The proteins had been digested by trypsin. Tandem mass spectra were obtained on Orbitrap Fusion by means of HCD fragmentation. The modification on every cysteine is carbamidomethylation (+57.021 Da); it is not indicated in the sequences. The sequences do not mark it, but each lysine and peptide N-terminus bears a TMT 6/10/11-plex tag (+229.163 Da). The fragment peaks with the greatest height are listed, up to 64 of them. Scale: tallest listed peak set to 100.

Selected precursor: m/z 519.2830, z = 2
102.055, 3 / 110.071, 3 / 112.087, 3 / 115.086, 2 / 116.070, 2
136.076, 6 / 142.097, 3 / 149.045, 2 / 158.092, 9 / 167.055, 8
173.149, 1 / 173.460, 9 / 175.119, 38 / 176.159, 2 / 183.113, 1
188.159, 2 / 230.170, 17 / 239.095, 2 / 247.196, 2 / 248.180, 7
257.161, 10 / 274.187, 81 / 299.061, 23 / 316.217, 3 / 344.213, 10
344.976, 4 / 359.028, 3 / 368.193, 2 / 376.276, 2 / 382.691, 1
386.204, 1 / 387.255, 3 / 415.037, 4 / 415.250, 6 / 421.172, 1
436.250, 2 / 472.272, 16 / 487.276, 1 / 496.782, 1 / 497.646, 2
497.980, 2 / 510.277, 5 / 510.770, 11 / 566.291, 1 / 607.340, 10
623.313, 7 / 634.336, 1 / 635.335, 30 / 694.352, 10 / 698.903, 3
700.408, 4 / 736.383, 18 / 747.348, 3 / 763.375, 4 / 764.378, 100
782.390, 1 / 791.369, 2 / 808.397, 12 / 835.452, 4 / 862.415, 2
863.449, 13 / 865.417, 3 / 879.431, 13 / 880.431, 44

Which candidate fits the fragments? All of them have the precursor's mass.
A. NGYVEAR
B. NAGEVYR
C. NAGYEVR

The peptide is NAGYEVR (C).

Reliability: 99%
Marked peaks:
764.378,b5+
274.187,y2+
175.119,y1+
635.335,b4+
736.383,a5+
230.170,cleaved tag
472.272,b3+
863.449,b6+
510.770,p-NH3++
257.161,y2-NH3+
694.352,y6+
344.213,b1+
607.340,a4+
158.092,y1-NH3+
623.313,y5+
415.250,b2+
136.076,immonium Y
510.277,p-H2O++
835.452,a6+
102.055,immonium E
112.087,immonium R-NH3
316.217,a1+
387.255,a2+
747.348,b5-NH3+
566.291,y4+
421.172,internal-AGYE
386.204,y3-NH3+